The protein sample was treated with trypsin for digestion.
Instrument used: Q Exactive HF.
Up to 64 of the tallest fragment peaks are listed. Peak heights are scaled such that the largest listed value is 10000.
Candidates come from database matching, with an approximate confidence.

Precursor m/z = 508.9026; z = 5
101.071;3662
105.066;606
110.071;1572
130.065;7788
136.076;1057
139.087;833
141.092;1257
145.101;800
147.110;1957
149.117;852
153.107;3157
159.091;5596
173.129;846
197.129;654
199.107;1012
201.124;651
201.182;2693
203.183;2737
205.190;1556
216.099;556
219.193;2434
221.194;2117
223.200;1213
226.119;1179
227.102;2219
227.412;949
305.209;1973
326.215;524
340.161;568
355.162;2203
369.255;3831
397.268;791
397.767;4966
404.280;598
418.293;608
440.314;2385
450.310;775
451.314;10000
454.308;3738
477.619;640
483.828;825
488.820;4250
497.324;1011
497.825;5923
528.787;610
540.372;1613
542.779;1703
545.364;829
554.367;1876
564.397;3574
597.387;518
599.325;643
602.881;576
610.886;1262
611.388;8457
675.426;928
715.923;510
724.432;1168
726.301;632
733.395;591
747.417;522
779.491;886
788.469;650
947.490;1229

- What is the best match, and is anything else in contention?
  [+304.2054]-K[+304.2054]GISLNPEQWSQLK[+304.2054]
Confidence: near certain, 99%

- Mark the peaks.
  imm Q (101.07) | imm W (159.09) | internal PE-28 (199.11) | internal PE (227.10) | whole tag (305.21) | b1^2 (369.26) | b2^2 (397.77) | y1 (451.31) | b3^2 (454.31) | b4-18^2 (488.82) | b4^2 (497.83) | b5-18^2 (545.36) | b5^2 (554.37) | y2 (564.40) | b6^2 (611.39) | y3-17 (675.43) | b8-17^2 (715.92) | b8^2 (724.43) | y4 (779.49) | b9^2 (788.47)

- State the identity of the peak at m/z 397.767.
  The peak at m/z 397.767 belongs to b2^2, i.e. the first 2 residues (KG), charge 2+.

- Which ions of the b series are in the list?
  b1, b2, b3, b4, b5, b6, b8 and b9.

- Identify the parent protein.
  Activated RNA polymerase II transcriptional coactivator p15 (A0A8C2RUE8), residues 149 to 162; it is shared, with other genes numbering 2.